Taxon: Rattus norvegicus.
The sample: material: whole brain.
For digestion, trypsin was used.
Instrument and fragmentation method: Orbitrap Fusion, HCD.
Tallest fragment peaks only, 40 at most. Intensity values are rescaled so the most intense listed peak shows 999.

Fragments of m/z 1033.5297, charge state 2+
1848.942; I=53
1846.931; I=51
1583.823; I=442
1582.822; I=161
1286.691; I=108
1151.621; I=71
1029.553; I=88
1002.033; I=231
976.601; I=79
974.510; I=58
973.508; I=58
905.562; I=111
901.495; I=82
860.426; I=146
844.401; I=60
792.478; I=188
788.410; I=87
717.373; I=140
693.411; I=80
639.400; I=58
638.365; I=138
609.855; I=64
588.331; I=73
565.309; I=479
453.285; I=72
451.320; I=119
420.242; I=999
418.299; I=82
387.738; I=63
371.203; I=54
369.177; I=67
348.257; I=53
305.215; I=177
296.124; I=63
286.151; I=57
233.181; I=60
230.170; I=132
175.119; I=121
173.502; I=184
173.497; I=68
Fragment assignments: 175.119 (y1 +R); 565.309 (y4 +YVQ); 420.242 (b1 +(tmtpro)-D); 588.331 (b3 +PA); 717.373 (b4 +E); 788.410 (b5 +A); 901.495 (b6 +L); 1029.553 (b7 +Q); 286.151 (y2-NH3); 860.426 (y7-CH4SO); 973.508 (y8-CH4SO); 1582.822 (y14-CH4SO); 369.177 (internal-PAEA); 305.215 (cleaved tag); 974.510 (y8-CH4SO 13C)
Ranked matches:
#1 (tmtpro)-DPAEALQLPM(ox)DYVQR	99%
Modified residues: a TMTpro tag on the N-terminus and oxidation on M10 | Chemical formula: C84[13C]7H145N21[15N]2O29S | Calculated monoisotopic mass: 2065.0475 Da | Mass error: -1.3 ppm | Intensity explained: 51% | Cleavages seen: 8 of 14 | Observed mass: 2065.045 Da